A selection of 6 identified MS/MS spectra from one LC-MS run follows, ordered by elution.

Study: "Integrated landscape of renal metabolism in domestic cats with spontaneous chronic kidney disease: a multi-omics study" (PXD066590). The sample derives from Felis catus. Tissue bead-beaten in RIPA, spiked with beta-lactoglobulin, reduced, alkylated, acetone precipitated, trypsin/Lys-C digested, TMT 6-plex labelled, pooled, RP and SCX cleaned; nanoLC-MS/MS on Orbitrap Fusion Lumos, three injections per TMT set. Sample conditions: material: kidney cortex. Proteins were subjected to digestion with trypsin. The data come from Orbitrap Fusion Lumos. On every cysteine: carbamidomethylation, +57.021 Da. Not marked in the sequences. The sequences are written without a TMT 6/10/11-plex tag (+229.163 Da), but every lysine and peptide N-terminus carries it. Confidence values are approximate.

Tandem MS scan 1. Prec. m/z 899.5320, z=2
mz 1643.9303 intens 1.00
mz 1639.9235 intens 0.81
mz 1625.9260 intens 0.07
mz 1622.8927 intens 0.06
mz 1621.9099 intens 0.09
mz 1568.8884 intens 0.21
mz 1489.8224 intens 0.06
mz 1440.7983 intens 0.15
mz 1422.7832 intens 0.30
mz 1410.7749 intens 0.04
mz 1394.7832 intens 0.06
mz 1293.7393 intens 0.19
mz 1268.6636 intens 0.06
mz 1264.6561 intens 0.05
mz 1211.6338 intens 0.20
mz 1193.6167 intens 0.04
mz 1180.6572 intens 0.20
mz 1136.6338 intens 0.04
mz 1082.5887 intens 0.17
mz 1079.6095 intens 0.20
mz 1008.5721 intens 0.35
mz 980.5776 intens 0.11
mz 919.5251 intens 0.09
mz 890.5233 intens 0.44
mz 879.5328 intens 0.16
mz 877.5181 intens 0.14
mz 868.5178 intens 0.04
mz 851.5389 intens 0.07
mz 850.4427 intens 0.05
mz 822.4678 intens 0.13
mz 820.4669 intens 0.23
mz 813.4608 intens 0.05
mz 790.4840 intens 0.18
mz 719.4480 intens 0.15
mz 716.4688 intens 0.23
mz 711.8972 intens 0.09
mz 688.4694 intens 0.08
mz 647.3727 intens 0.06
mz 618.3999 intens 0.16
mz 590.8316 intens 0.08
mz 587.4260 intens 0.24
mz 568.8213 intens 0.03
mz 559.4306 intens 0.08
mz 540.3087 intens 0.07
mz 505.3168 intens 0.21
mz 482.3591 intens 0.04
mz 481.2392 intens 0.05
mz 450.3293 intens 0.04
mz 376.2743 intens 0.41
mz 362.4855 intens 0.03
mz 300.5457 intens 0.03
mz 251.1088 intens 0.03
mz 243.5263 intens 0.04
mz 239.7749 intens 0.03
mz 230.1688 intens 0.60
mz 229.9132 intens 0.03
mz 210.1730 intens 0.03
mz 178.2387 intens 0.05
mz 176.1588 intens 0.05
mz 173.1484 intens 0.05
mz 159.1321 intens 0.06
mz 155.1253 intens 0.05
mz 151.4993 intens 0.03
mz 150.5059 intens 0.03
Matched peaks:
  376.2743 y1+
  505.3168 y2+
  618.3999 y3+
  719.4480 y4+
  1079.6095 b7+
  540.3087 b7++
  1180.6572 b8+
  590.8316 b8++
  1293.7393 b9+
  647.3727 b9++
  1422.7832 b10+
  711.8972 b10++
  1394.7832 a10+
  890.5233 prec-H2O++
  230.1688 intact tag
Best candidate: LHNEISRTLEK (prob. 85%)

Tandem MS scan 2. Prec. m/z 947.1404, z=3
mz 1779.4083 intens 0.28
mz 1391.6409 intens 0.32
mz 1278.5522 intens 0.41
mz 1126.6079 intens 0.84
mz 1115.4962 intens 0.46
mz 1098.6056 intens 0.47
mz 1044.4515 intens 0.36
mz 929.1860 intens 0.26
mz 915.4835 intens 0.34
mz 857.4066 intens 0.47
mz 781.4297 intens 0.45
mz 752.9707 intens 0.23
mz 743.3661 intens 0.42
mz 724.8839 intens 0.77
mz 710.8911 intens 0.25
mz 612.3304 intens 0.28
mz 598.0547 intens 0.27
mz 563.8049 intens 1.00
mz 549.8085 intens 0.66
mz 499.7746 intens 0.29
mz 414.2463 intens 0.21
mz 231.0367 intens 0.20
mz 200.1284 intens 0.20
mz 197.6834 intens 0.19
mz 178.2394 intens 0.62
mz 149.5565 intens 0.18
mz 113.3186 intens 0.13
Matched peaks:
  414.2463 y4+
  743.3661 y7+
  1044.4515 y10+
  1115.4962 y11+
  1278.5522 y12+
  1391.6409 y13+
  857.4066 y16++
  499.7746 b7++
  1126.6079 b8+
  563.8049 b8++
  612.3304 b9++
  724.8839 b11++
  781.4297 b12++
  1098.6056 a8+
Best candidate: IRGPEESQPPQLYAADDEEAPAAR (prob. 90%)

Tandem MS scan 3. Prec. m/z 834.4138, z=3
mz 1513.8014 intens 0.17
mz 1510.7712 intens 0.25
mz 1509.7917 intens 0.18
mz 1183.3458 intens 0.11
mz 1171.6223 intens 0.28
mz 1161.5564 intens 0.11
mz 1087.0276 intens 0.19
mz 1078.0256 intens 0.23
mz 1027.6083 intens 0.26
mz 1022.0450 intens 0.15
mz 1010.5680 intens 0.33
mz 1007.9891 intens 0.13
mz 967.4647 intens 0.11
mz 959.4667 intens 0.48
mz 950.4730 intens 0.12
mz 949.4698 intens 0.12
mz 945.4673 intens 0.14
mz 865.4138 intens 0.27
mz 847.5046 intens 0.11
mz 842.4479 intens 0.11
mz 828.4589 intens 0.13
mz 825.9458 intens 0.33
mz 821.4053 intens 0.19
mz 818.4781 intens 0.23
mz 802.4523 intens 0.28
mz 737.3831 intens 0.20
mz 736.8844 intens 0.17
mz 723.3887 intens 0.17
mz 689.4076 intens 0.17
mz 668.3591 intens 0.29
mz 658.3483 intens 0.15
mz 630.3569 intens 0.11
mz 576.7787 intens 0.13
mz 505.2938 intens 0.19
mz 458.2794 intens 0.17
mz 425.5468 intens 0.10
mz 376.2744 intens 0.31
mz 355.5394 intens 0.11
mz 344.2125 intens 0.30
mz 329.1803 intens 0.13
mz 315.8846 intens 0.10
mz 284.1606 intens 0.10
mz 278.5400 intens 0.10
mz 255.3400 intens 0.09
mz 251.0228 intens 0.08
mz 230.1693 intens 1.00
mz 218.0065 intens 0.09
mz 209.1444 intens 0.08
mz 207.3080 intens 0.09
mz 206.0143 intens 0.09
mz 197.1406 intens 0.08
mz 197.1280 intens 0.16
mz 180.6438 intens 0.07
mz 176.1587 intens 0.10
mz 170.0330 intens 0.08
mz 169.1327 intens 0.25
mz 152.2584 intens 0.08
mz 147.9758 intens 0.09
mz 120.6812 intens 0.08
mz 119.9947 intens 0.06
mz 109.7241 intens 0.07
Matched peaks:
  329.1803 y3+
  505.2938 b2+
  668.3591 b3+
  967.4647 b6+
  959.4667 b16++
  1007.9891 b17++
  1087.0276 b19++
  949.4698 b6-H2O+
  950.4730 b16-H2O++
  1078.0256 b19-H2O++
  230.1693 intact tag
Best candidate: QFYPSDQGAPRPGTGEPASPVN (prob. 90%)

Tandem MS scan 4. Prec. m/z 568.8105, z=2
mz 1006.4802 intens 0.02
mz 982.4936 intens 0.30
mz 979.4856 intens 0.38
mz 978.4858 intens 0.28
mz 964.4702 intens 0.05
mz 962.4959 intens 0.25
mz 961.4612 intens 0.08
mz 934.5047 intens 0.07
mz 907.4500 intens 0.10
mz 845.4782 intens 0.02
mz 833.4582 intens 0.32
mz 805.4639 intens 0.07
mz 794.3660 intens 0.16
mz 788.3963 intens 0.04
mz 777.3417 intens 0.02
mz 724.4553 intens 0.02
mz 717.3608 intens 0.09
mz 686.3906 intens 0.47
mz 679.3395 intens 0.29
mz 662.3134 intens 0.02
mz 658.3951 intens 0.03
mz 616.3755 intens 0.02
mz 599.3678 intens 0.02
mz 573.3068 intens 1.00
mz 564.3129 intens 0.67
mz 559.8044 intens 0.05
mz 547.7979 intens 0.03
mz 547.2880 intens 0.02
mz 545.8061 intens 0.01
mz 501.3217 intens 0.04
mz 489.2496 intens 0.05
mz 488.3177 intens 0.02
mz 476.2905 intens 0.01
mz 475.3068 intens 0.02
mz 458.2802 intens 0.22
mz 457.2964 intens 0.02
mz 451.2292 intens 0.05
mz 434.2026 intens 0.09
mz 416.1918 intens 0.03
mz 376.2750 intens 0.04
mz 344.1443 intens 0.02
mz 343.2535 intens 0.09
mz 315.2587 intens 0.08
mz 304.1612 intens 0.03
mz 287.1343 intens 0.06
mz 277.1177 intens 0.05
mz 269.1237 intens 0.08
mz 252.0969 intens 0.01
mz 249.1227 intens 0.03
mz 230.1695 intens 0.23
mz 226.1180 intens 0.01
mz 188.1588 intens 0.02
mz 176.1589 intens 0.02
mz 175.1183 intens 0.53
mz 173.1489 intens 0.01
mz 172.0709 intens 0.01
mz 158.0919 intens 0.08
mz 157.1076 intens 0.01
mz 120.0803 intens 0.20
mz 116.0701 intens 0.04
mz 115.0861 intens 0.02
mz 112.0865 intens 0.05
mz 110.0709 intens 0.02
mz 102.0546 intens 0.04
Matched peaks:
  175.1183 y1+
  304.1612 y2+
  451.2292 y3+
  564.3129 y4+
  679.3395 y5+
  794.3660 y6+
  343.2535 b1+
  458.2802 b2+
  573.3068 b3+
  686.3906 b4+
  833.4582 b5+
  962.4959 b6+
  157.1076 y1-H2O+
  158.0919 y1-NH3+
  287.1343 y2-NH3+
  434.2026 y3-NH3+
  547.2880 y4-NH3+
  662.3134 y5-NH3+
  777.3417 y6-NH3+
  315.2587 a1+
  658.3951 a4+
  805.4639 a5+
  934.5047 a6+
  559.8044 prec-H2O++
  249.1227 int. FE-CO
  277.1177 int. FE
  344.1443 int. DDI
  102.0546 Imm-E
  112.0865 Imm-R-NH3
  120.0803 Imm-F
  230.1695 intact tag
Best candidate: IDDIFER (prob. 98%)

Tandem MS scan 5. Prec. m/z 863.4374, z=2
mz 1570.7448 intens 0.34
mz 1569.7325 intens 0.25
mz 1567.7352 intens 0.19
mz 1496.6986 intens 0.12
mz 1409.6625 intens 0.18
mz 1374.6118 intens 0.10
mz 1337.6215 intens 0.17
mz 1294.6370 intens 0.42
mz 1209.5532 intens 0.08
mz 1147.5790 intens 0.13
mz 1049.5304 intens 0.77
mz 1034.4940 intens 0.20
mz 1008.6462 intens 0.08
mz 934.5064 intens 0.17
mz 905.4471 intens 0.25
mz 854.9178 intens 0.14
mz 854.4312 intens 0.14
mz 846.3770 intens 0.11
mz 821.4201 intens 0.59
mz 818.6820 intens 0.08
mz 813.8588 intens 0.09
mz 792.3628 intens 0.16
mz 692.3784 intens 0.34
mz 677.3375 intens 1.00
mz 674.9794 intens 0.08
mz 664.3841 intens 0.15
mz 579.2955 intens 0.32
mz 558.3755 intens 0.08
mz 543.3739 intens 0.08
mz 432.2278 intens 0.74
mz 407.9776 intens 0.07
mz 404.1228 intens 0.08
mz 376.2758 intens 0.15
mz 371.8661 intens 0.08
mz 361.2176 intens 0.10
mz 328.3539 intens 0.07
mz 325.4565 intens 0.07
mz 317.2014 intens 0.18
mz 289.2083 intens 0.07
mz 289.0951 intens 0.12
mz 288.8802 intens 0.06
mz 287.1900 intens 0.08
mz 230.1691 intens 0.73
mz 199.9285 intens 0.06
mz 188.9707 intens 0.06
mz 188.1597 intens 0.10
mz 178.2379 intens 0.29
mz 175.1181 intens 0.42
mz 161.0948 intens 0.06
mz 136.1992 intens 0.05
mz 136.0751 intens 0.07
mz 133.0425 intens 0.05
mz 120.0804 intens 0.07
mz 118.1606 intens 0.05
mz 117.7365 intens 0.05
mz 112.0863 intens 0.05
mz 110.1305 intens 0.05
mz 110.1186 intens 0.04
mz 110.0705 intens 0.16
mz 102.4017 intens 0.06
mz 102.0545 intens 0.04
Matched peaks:
  175.1181 y1+
  677.3375 y5+
  792.3628 y6+
  905.4471 y7+
  1034.4940 y8+
  1147.5790 y9+
  1294.6370 y10+
  1409.6625 y11+
  317.2014 b1+
  432.2278 b2+
  579.2955 b3+
  692.3784 b4+
  821.4201 b5+
  934.5064 b6+
  1049.5304 b7+
  1209.5532 b8+
  1337.6215 b9+
  289.2083 a1+
  664.3841 a4+
  854.4312 prec-H2O++
  854.9178 prec-NH3++
  289.0951 int. CQ
  404.1228 int. DCQ
  102.0545 Imm-E
  112.0863 Imm-R-NH3
  120.0804 Imm-F
  133.0425 Imm-C(cam)
  230.1691 intact tag
Best candidate: SDFLELDCQLTR (prob. 99%)

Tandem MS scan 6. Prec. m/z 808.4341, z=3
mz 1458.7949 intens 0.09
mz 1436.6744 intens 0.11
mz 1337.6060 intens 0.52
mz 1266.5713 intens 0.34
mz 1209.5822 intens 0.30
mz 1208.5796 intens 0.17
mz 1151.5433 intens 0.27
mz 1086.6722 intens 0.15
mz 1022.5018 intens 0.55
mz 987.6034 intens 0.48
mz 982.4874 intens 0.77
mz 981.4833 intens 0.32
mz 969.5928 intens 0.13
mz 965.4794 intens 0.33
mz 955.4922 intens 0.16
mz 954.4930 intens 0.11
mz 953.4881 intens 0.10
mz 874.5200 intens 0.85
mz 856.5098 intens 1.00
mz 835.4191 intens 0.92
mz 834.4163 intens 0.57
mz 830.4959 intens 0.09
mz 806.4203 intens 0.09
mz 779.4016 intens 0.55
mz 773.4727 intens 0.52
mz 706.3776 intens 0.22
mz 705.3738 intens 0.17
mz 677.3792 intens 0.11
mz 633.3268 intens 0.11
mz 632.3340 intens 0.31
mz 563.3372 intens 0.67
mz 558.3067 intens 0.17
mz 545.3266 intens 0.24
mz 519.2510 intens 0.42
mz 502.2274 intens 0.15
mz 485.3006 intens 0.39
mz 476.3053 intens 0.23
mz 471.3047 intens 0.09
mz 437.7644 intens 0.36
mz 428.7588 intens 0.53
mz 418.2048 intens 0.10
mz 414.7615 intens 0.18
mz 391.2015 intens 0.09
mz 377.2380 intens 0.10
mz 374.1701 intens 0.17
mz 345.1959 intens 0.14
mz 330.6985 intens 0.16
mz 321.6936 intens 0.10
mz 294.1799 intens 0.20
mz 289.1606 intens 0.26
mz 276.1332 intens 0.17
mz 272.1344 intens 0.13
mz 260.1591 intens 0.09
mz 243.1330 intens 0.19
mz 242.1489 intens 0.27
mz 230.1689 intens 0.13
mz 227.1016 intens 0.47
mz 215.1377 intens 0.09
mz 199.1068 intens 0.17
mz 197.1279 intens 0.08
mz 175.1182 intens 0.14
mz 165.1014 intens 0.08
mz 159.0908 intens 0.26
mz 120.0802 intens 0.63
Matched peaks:
  175.1182 y1+
  289.1606 y2+
  418.2048 y3+
  519.2510 y4+
  632.3340 y5+
  779.4016 y6+
  965.4794 y7+
  1022.5018 y8+
  1151.5433 y9+
  1266.5713 y10+
  1337.6060 y11+
  1436.6744 y12+
  377.2380 b1+
  476.3053 b2+
  563.3372 b3+
  773.4727 b5+
  874.5200 b6+
  987.6034 b7+
  1086.6722 b8+
  1458.7949 b12+
  272.1344 y2-NH3+
  502.2274 y4-NH3+
  545.3266 b3-H2O+
  856.5098 b6-H2O+
  969.5928 b7-H2O+
  197.1279 int. LT-H2O
  215.1377 int. LT
  120.0802 Imm-F
  159.0908 Imm-W
  230.1689 intact tag
Best candidate: FVSPLTLVADEGWFITENR (prob. 99%)
Likely interfering peptide: DVNFEFPEFQL/2 at m/z 807.41, with y2+ 260.1591, b3+ 558.3067, b4+ 705.3738, b5+ 834.4163, b6+ 981.4833